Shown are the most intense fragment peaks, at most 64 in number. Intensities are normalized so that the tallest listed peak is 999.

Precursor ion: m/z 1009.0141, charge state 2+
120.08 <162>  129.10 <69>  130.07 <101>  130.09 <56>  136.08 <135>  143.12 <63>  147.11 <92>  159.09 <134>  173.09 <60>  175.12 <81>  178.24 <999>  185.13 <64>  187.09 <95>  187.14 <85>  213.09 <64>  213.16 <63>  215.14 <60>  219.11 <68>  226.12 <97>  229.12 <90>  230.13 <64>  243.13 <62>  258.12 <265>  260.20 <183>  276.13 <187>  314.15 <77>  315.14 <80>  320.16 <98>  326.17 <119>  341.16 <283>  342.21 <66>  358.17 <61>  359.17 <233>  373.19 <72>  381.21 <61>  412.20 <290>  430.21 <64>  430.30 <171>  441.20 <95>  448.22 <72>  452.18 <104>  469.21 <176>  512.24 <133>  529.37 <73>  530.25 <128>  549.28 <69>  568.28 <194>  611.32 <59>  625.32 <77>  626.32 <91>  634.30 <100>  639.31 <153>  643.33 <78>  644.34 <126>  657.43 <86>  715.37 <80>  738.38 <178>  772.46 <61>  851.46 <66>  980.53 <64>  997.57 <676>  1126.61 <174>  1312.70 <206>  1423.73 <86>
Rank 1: AWTAFQWEPQDQVAVLK
Reliability: very strong
Formula: C95H137N23O26
Mass error: +1.6 ppm
Backbone bonds with an ion: 12 of 16
Residues the ladder does not order: A1-W2, F5-Q6, P9-Q10, A14-V15
Fragment ions:
120.08 <162> [immonium F]  129.10 <69> [y1-H2O]  130.07 <101> [unassigned]  130.09 <56> [y1-NH3]  136.08 <135> [unassigned]  143.12 <63> [unassigned]  147.11 <92> [y1]  159.09 <134> [immonium W]  173.09 <60> [int(TA)]  175.12 <81> [unassigned]  178.24 <999> [unassigned]  185.13 <64> [unassigned]  187.09 <95> [unassigned]  187.14 <85> [unassigned]  213.09 <64> [unassigned]  213.16 <63> [int(VL)]  215.14 <60> [unassigned]  219.11 <68> [int(AF)]  226.12 <97> [int(PQ)]  229.12 <90> [unassigned]  230.13 <64> [a2]  243.13 <62> [unassigned]  258.12 <265> [b2]  260.20 <183> [y2]  276.13 <187> [int(FQ)]  314.15 <77> [unassigned]  315.14 <80> [unassigned]  320.16 <98> [int(TAF)]  326.17 <119> [unassigned]  341.16 <283> [b3-H2O]  342.21 <66> [unassigned]  358.17 <61> [unassigned]  359.17 <233> [b3]  373.19 <72> [unassigned]  381.21 <61> [unassigned]  412.20 <290> [b4-H2O]  430.21 <64> [b4]  430.30 <171> [y4]  441.20 <95> [unassigned]  448.22 <72> [int(TAFQ)]  452.18 <104> [unassigned]  469.21 <176> [int(PQDQ)]  512.24 <133> [unassigned]  529.37 <73> [y5]  530.25 <128> [unassigned]  549.28 <69> [unassigned]  568.28 <194> [int(PQDQV)]  611.32 <59> [unassigned]  625.32 <77> [unassigned]  626.32 <91> [unassigned]  634.30 <100> [unassigned]  639.31 <153> [int(PQDQVA)]  643.33 <78> [unassigned]  644.34 <126> [unassigned]  657.43 <86> [y6]  715.37 <80> [unassigned]  738.38 <178> [unassigned]  772.46 <61> [y7]  851.46 <66> [unassigned]  980.53 <64> [unassigned]  997.57 <676> [y9]  1126.61 <174> [y10]  1312.70 <206> [y11]  1423.73 <86> [y12-NH3]

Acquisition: Species of origin: Moorella thermoacetica ATCC 39073. Sample conditions: strain: ATCC 39073. Digest: trypsin. The spectra come from Orbitrap Fusion Lumos, and fragmentation was by HCD.